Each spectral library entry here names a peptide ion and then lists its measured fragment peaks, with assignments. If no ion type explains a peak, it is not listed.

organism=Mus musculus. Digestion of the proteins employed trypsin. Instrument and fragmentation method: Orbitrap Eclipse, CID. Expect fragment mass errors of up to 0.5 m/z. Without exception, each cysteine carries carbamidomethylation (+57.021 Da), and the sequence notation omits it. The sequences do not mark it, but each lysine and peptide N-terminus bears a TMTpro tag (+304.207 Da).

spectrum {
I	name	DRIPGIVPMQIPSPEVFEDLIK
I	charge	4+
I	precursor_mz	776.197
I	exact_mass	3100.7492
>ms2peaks
451.4  59 (y1)
528.6  28 (b7^2)
564.6  44 (y2)
677.6  3 (y3)
706.5  19 (b10^2)
763.1  100 (b11^2)
786.5  3 (b4)
792.4  4 (y4)
811.5  2 (b12^2)
854.9  13 (b13^2)
901.4  13 (y13-H2O^2 or y13-NH3^2)
921.5  2 (y5)
968.1  5 (b15^2)
1017.8  22 (b16^2)
1068.7  2 (y6)
1091.4  5 (b17^2)
1213.4  31 (b19^2)
1269.7  9 (b20^2)
}
Assignment confidence: very strong